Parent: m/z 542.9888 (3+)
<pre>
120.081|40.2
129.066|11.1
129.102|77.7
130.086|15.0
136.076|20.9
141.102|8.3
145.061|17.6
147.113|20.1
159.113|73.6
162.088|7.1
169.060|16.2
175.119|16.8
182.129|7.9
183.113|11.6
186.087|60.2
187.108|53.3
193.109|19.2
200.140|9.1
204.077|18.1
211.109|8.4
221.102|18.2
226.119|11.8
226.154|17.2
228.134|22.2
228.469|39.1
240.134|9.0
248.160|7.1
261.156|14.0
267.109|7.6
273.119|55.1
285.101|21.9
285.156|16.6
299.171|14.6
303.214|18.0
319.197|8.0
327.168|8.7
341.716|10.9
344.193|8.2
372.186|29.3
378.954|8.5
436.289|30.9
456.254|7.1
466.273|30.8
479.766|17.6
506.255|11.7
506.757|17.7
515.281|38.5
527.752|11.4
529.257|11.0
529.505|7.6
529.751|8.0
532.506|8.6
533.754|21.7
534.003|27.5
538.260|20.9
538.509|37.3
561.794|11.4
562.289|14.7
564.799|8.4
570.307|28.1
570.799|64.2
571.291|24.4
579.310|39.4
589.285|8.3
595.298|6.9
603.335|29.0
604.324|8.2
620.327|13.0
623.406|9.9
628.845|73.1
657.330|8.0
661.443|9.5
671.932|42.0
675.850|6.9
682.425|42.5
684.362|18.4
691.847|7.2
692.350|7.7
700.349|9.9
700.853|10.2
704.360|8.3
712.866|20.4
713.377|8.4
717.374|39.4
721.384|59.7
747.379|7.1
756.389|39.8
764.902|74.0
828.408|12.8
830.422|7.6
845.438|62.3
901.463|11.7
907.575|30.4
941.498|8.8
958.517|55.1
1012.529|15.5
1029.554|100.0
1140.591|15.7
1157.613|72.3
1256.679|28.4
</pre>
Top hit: HM[+15.9949]PPLKPKPLVTPR (confidence 90%)
Modified residues: oxidation on M2
Calculated monoisotopic mass: 1625.9440 Da
Intensity explained: 9%
Bond coverage: 5 of 13
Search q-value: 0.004
Protein's organism: Homo sapiens
Neutral mass: 1625.945 Da
Ions assigned: 682.43 is y6, 671.93 is y12^2, 907.58 is y8, 228.13 is y4-17^2, 285.10 is b2, 221.10 is b2-64, 175.12 is y1, 341.72 is y6^2, 623.41 is y11^2
Probable second peptide in the scan: VSGQVQALQNHYRK (3+), giving 147.11 is y1, 187.11 is b2, 303.21 is y2, 372.19 is b4, 603.34 is y4, 717.37 is y5, 845.44 is y6, 958.52 is y7, 1029.55 is y8, 1157.61 is y9, 1256.68 is y10

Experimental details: The sample was obtained from Homo sapiens. Experimental condition: strain: HEK-293T; material: nuclear extract; extract: mNeonGreen-Trap immunoprecipitation. For digestion, trypsin was used. The instrument in this experiment was Orbitrap Exploris 480; ions were fragmented by HCD.